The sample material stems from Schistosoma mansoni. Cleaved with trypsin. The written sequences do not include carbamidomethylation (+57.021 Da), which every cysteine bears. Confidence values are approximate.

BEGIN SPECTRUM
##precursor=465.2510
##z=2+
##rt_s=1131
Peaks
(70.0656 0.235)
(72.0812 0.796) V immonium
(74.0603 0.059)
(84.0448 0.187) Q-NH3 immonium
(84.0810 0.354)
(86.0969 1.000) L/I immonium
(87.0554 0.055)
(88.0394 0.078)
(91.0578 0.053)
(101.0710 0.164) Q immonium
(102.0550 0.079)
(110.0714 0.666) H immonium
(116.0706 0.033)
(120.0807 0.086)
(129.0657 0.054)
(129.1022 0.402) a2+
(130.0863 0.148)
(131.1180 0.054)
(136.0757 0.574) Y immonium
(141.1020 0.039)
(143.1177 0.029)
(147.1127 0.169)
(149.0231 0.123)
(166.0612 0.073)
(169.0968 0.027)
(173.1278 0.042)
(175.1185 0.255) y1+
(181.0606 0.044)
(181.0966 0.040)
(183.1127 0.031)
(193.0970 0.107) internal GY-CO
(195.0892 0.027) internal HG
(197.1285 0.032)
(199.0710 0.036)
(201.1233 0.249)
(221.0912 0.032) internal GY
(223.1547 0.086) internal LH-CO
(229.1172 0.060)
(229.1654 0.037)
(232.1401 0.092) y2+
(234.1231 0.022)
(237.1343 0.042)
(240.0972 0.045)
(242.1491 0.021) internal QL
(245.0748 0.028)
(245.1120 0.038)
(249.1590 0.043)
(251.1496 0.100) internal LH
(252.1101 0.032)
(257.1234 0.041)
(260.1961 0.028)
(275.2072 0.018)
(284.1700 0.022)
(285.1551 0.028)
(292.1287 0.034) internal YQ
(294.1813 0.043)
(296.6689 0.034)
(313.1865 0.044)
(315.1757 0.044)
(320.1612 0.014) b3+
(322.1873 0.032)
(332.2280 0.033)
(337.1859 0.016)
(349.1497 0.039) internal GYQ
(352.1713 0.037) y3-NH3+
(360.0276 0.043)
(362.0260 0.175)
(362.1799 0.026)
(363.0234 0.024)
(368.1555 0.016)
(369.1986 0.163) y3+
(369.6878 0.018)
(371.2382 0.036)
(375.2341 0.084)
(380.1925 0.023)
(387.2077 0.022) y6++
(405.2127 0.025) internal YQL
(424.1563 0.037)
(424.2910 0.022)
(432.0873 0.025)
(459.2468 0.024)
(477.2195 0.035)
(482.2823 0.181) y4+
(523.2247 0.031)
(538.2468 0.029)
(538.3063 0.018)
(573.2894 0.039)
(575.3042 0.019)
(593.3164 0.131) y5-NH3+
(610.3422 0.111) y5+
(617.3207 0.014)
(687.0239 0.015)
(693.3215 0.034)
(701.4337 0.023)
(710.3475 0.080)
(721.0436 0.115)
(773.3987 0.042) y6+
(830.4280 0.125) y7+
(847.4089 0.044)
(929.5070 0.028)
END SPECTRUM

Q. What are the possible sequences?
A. VGYQLHGR, 0.90 / AGYLVNHR, 0.05
The fragments do not clearly separate these candidates.